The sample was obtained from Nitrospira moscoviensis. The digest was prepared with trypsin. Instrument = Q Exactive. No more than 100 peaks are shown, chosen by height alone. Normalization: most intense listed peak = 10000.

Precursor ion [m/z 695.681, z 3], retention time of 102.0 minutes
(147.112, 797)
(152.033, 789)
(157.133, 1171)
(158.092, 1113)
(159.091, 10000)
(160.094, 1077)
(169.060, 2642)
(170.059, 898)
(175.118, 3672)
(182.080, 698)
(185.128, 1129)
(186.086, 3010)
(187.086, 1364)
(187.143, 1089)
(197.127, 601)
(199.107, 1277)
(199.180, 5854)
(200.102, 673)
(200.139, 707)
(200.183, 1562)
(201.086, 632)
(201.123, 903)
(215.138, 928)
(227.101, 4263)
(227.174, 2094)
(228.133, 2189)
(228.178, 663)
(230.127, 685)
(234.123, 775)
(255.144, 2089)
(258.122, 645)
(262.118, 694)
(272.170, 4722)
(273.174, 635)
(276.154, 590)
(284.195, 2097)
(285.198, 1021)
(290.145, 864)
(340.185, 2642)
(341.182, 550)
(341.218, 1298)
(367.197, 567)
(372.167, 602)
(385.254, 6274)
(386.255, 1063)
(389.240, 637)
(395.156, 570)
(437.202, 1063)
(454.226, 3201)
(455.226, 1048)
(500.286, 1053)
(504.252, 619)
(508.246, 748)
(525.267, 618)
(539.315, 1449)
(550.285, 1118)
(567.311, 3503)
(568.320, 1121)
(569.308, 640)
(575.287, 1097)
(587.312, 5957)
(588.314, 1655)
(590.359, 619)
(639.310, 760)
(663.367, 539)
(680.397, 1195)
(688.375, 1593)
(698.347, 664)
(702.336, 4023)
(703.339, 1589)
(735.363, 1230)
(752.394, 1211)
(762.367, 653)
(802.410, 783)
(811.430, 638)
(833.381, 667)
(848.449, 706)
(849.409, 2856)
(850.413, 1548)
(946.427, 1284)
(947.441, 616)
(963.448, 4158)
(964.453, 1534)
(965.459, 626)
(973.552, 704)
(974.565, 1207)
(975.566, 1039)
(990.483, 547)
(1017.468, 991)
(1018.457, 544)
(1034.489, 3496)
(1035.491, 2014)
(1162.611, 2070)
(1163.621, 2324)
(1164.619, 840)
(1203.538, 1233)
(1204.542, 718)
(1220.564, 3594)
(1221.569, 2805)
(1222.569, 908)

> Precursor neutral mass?
Taking the proton mass 1.00728 off the m/z and then multiplying by 3 gives 2084.021 Da.

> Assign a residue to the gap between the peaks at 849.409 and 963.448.
Gap of 114.039 observed, consistent with residue mass 114.043 for asparagine (N).

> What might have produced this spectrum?
ANPELNLIWANFDSDLPR
Confidence: very strong, 99%

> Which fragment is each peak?
159.091 = Imm-W; 385.254 = y3+; 587.312 = y5+; 199.180 = int(LI-CO); 272.170 = y2+; 227.101 = int(PE); 963.448 = y8+; 702.336 = y6+; 175.118 = y1+; 1220.564 = y10+; 567.311 = int(PELNL); 1034.489 = y9+; 454.226 = int(NPEL); 186.086 = b2+; 849.409 = y7+; 1221.569 = y10+ isotope; 169.060 = b2-NH3+; 340.185 = int(PEL); 228.133 = int(LN); 227.174 = int(LI); 255.144 = a3+; 1035.491 = y9+ isotope; 588.314 = y5+ isotope; 703.339 = y6+ isotope; 200.183 = int(LI-CO) isotope; 850.413 = y7+ isotope; 964.453 = y8+ isotope; 341.218 = int(LNL); 946.427 = y8-NH3+; 199.107 = int(PE-CO); 1203.538 = y10-NH3+; 735.363 = b7-NH3+; 752.394 = b7+; 680.397 = int(PELNLI); 158.092 = a2+; 160.094 = Imm-W isotope; 386.255 = y3+ isotope; 500.286 = y4+; 455.226 = int(NPEL) isotope; 1017.468 = y9-NH3+; 1222.569 = y10+ 2nd isotope; 234.123 = int(NF-CO); 639.310 = b6+; 508.246 = b5-NH3+; 1204.542 = y10-NH3+ isotope; 200.139 = int(LN-CO); 848.449 = b8-NH3+; 262.118 = int(NF); 230.127 = int(WA-CO); 228.178 = int(LI) isotope; 258.122 = int(WA); 569.308 = y5-H2O+; 273.174 = y2+ isotope; 965.459 = y8+ 2nd isotope; 525.267 = b5+; 372.167 = int(WAN); 395.156 = b4-NH3+

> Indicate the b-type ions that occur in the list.
b2, b5, b6 and b7.